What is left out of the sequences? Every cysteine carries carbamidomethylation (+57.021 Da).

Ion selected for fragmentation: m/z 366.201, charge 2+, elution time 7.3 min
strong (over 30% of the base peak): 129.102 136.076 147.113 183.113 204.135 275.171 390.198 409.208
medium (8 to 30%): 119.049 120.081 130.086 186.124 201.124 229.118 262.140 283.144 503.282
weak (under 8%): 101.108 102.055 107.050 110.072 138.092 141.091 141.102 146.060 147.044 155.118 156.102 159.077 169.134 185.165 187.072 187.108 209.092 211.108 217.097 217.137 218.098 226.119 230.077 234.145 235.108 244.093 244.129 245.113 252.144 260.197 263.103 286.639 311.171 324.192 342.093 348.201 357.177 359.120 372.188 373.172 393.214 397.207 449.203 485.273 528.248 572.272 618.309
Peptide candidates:
* EVLDAGK (98%)
Modified residues: none
Backbone bonds with an ion: 5 of 6
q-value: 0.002
Measured neutral mass: 730.387 Da
Order not fixed by the main ion series: E1-V2
Peak assignments:
immonium K: 101.108
a1: 102.055
y1-H2O: 129.102
y1-NH3: 130.086
y1: 147.113
internal DA-CO: 159.077
y2-H2O: 186.124
internal DA: 187.072
y2-NH3: 187.108
a2: 201.124
y2: 204.135
b2-H2O: 211.108
b2: 229.118
internal DAG: 244.093
y5++: 252.144
y3: 275.171
b3-H2O: 324.192
internal LDAG: 357.177
y4-H2O: 372.188
y4-NH3: 373.172
y4: 390.198
y5-H2O: 485.273
y5: 503.282

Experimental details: Sampled organism(s): Mus musculus. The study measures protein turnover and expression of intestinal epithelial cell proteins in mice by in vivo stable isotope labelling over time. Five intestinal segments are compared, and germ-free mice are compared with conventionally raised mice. Sample conditions: fraction: SAX fraction pH 3. Proteolysis: trypsin. Peptide fragmentation: HCD.